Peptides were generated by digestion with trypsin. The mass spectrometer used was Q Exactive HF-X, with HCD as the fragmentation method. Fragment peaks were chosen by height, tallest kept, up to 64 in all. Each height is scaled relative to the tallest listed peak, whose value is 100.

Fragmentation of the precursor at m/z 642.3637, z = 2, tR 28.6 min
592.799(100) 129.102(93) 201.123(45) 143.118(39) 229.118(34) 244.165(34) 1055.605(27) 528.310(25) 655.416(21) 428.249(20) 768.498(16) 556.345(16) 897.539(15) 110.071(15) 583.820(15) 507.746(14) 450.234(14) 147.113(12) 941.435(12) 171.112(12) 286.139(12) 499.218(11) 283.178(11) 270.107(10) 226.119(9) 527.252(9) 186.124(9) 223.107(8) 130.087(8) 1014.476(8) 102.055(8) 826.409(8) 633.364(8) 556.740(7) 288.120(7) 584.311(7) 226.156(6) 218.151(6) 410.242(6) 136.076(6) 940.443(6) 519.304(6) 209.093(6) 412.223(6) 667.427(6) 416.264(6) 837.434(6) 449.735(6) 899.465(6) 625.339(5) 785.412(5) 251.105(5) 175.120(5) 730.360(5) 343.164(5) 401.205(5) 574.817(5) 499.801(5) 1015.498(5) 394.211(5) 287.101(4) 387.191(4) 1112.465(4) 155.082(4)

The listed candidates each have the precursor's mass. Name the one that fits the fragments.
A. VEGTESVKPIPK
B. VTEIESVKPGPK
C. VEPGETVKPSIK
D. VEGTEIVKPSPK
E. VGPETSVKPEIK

Answer: D

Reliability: 99%
Explained peaks: 147.113 = y1, 244.165 = y2, 428.249 = y4, 556.345 = y5, 655.416 = y6, 768.498 = y7, 897.539 = y8, 499.801 = y9^2, 1055.605 = y10, 528.310 = y10^2, 229.118 = b2, 286.139 = b3, 387.191 = b4, 129.102 = y1-H2O, 130.087 = y1-NH3, 226.156 = y2-H2O, 410.242 = y4-H2O, 519.304 = y10-H2O^2, 583.820 = y11-H2O^2, 584.311 = y11-NH3^2, 201.123 = a2, 633.364 = precursor-H2O^2, 270.107 = int. EGT-H2O, 288.120 = int. EGT, 401.205 = int. GTEI, 102.055 = immonium E